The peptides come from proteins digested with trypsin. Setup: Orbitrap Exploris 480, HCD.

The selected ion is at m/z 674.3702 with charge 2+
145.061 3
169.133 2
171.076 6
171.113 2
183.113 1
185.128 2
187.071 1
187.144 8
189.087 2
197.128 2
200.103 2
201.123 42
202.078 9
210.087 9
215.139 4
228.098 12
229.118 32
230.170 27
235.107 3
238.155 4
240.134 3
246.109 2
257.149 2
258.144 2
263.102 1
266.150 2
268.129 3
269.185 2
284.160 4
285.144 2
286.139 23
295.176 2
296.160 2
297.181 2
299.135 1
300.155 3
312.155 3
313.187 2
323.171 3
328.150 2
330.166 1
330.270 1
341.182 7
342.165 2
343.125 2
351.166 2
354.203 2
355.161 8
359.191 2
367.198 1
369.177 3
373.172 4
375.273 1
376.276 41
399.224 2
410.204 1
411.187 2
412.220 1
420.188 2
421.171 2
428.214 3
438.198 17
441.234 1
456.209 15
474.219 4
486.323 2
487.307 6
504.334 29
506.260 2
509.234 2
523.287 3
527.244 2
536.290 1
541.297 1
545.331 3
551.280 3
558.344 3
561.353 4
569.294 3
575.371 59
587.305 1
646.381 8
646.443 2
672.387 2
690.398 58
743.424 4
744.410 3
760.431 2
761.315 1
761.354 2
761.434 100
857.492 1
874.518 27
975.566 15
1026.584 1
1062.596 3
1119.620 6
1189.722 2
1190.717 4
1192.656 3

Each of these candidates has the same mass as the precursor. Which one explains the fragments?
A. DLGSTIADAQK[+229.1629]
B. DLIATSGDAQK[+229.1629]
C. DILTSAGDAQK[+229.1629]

Option A: DLGSTIADAQK[+229.1629]. b and y ions matched: 14 for A, 6 for B and 6 for C.

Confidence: 0.99
What each peak is: y5 = 761.43 | y3 = 575.37 | y4 = 690.40 | a2 = 201.12 | y1 = 376.28 | b2 = 229.12 | y2 = 504.33 | tag ion = 230.17 | y6 = 874.52 | b3 = 286.14 | b5-H2O = 456.21 | y7 = 975.57 | internal-GST-H2O = 228.10 | internal-TI-CO = 187.14 | b4-H2O = 355.16 | y9 = 1119.62 | y2-NH3 = 487.31 | internal-ST-H2O = 171.08 | y5-H2O = 743.42 | b4 = 373.17 | internal-TI = 215.14 | b5 = 474.22 | y5-NH3 = 744.41 | b6-H2O = 569.29 | internal-GS = 145.06 | b3-H2O = 268.13 | y3-NH3 = 558.34 | internal-IAD = 300.16 | y8-NH3(2+) = 523.29 | y8 = 1062.60 | internal-LG = 171.11 | internal-TI-H2O = 197.13 | internal-GST = 246.11 | internal-LGST = 359.19 | internal-AQ = 200.10 | internal-IA = 185.13 | a3 = 258.14 | internal-ST = 189.09 | y2-H2O = 486.32 | y4-H2O = 672.39 | internal-AD = 187.07 | y6-NH3 = 857.49 | b6 = 587.31